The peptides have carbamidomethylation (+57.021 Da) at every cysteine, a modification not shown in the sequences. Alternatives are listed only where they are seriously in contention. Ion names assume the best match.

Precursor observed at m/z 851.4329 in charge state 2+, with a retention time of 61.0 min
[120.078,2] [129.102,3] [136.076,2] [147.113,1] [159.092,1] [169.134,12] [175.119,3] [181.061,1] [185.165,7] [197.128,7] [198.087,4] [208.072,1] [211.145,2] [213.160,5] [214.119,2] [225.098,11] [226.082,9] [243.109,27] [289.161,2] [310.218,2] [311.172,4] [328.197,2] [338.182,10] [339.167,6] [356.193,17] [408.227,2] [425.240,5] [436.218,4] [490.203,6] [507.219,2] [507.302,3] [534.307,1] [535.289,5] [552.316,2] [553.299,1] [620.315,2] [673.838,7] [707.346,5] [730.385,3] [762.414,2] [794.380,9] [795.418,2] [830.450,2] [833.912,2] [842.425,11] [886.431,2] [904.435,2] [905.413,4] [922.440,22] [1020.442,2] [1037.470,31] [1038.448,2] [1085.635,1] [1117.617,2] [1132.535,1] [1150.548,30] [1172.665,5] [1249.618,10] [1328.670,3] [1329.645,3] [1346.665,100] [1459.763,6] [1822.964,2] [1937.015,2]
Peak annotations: y1 +R 175.119 | y2 +N 289.161 | y4 +LW[+31.9898] 620.315 | y5 +S 707.346 | y6 +S 794.380 | y7 +Q 922.440 | y8 +D 1037.470 | y9 +I 1150.548 | y10 +V 1249.618 | y11 +P 1346.665 | y11(2+) 673.838 | y12 +L 1459.763 | y12(2+) 730.385 | b2 +QN 243.109 | b3 +L 356.193 | b5 +PV 552.316 | y3-17 490.203 | y7-18 904.435 | y7-17 905.413 | y8-17 1020.442 | y9-18 1132.535 | y11-18 1328.670 | y11-17 1329.645 | b2-18 225.098 | b2-17 226.082 | b3-18 338.182 | b3-17 339.167 | b4-17 436.218 | b5-18 534.307 | b5-17 535.289 | b7-18 762.414 | a3 328.197 | precursor-18(2+) 842.425 | internal PV-28 169.134 | internal VI-28 185.165 | internal PV 197.128 | internal LP 211.145 | internal VI 213.160 | internal PVID 425.240 | internal PVIDQ 553.299 | Imm-W 159.092
Potential peptides:
1. QNLPVIDQSSLW[+31.9898]NR [strong]
PTMs: dioxidation on W12
Formula: C73H116N22O25
Precursor error: +1.8 ppm
Explained intensity: 89%
Cleavages seen: 11 of 13
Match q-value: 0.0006
Protein: Translation elongation factor IF5A C-terminal domain-containing protein (SMACR_01601, A0A8S8ZZ67)
Species: Sordaria macrospora

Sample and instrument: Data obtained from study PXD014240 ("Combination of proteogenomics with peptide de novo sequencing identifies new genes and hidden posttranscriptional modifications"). The biological source of the sample is Sordaria macrospora. Conditions of this sample: strain: R19027 (wild type); genotype: wild type; genome: PRJNA391581; material: mycelium; time: 7 days; medium: BMM liquid medium; method: trypsin digestion, pH 8. Cleaved with trypsin.